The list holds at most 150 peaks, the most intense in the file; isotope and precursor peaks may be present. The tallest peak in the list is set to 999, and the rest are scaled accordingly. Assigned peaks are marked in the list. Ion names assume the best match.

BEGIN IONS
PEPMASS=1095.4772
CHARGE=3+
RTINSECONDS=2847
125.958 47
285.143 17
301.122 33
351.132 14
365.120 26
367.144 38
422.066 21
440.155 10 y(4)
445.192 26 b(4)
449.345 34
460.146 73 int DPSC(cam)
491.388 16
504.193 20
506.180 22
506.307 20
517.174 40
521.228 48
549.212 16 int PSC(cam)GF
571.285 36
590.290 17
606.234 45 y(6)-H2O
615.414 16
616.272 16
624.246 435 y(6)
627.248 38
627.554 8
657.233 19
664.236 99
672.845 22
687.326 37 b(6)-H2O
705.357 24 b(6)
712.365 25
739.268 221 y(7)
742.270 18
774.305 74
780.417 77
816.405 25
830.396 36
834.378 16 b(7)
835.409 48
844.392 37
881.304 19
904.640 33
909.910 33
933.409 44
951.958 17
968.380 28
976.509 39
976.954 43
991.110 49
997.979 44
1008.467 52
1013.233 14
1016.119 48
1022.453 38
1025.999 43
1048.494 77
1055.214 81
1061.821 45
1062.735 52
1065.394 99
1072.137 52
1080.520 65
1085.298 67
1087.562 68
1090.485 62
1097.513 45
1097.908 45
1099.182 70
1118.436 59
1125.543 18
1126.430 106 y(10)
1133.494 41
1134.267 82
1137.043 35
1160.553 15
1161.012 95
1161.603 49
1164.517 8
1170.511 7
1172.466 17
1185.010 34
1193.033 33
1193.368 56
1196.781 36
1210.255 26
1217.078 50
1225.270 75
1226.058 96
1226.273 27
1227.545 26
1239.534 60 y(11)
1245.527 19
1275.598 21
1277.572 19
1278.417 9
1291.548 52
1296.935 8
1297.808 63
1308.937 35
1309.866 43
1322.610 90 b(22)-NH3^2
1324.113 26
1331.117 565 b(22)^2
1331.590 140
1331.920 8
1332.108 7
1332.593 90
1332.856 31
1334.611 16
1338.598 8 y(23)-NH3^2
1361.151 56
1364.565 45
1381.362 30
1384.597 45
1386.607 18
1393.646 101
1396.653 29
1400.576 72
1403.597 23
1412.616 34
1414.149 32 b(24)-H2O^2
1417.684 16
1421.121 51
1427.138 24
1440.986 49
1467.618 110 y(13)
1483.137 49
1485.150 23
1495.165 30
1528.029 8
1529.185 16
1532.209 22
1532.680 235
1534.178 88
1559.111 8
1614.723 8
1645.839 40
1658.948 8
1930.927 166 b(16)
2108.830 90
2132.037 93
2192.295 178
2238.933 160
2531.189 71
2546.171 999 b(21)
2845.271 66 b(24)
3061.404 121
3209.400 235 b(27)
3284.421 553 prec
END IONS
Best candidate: DLTDFLENVLTC(cam)HVC(cam)LDIC(cam)NIDPSC(cam)GFG (confidence 70%); alternatively something else (confidence 30%)
Neutral mass: 3283.410 Da

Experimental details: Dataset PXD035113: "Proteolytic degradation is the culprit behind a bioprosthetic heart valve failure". Sample species: Homo sapiens. The digestion used trypsin. The spectra were recorded on maXis.